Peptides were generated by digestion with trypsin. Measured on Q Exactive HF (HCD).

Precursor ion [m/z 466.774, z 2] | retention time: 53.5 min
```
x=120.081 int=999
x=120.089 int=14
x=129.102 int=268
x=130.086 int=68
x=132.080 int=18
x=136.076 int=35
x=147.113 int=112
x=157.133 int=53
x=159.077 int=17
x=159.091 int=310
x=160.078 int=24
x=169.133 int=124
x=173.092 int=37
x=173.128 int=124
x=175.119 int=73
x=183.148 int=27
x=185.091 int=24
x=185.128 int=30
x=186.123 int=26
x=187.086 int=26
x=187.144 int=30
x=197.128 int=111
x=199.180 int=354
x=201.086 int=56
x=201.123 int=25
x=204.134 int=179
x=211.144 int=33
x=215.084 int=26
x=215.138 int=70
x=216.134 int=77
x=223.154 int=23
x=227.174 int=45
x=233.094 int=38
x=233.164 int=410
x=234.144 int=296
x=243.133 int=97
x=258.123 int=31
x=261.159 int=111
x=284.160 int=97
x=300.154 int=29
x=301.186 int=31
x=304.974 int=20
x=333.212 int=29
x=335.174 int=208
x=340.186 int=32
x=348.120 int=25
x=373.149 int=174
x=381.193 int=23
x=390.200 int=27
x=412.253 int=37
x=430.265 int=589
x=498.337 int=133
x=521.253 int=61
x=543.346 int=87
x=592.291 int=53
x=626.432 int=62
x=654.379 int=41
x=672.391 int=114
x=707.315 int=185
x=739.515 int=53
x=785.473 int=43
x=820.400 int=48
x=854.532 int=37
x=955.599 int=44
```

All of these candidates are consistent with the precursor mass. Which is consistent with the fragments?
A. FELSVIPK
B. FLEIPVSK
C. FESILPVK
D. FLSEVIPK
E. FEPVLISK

The answer is B. Ion matches (b and y): 4 for A, 9 for B, 2 for C, 4 for D and 3 for E.

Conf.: high
Fragment assignments:
120.081: Imm-F
129.102: y1-H2O
130.086: y1-NH3
147.113: y1
169.133: int. PV-CO
183.148: int. IP-CO
197.128: int. PV
211.144: int. IP
215.138: int. LE-CO
216.134: y2-H2O
233.164: a2
234.144: y2
243.133: int. LE
261.159: b2
284.160: int. PVS
333.212: y3
340.186: int. EIP
390.200: b3
412.253: y4-H2O
430.265: y4
543.346: y5
654.379: y6-H2O
672.391: y6
785.473: y7